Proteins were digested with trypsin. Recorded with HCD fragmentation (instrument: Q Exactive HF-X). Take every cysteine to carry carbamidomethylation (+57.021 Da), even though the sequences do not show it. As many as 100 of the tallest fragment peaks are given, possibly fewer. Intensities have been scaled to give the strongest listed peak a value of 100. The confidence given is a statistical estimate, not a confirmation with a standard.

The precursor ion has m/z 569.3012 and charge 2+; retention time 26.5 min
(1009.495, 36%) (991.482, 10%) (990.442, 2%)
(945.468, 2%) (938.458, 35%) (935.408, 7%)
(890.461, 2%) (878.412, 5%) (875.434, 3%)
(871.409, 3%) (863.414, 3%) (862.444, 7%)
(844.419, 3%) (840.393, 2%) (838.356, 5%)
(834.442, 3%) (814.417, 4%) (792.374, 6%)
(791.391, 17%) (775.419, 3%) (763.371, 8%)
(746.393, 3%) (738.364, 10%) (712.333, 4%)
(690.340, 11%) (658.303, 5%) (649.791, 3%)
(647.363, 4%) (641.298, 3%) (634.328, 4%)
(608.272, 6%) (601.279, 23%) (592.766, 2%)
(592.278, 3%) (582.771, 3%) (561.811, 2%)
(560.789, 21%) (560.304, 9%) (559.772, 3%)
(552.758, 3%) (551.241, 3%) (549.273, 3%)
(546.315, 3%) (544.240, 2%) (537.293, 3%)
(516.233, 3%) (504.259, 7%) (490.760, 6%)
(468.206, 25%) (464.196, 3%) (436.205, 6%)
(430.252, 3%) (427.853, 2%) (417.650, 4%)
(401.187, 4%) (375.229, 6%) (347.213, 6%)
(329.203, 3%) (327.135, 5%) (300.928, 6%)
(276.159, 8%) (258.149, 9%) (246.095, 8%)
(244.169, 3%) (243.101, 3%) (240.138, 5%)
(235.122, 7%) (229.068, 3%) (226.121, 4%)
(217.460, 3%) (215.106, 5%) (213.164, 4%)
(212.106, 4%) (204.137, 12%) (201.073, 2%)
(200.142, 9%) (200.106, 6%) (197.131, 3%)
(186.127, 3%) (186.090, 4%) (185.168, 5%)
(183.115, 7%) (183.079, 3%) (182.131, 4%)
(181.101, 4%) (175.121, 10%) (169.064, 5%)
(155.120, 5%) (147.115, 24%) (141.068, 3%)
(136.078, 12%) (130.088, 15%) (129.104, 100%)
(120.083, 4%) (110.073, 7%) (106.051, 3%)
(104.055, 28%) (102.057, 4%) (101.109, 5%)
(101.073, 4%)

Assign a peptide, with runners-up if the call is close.
KAFTGEEVEK
Estimated probability: 0.99
Other possibilities: n/a

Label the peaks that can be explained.
147.115: y1, 276.159: y2, 375.229: y3, 690.340: y6, 791.391: y7, 938.458: y8, 1009.495: y9, 200.142: b2, 347.213: b3, 634.328: b6, 763.371: b7, 862.444: b8, 991.482: b9, 129.104: y1-H2O, 130.088: y1-NH3, 258.149: y2-H2O, 182.131: b2-H2O, 183.115: b2-NH3, 329.203: b3-H2O, 430.252: b4-H2O, 101.109: a1, 834.442: a8, 560.789: precursor-NH3++, 102.057: imm E, 120.083: imm F

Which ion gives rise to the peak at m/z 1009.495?
The annotation at m/z 1009.495 is y9, which stands for the last 9 residues (AFTGEEVEK), charge 1+.

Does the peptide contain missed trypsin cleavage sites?
1, on the C-terminal side of K1.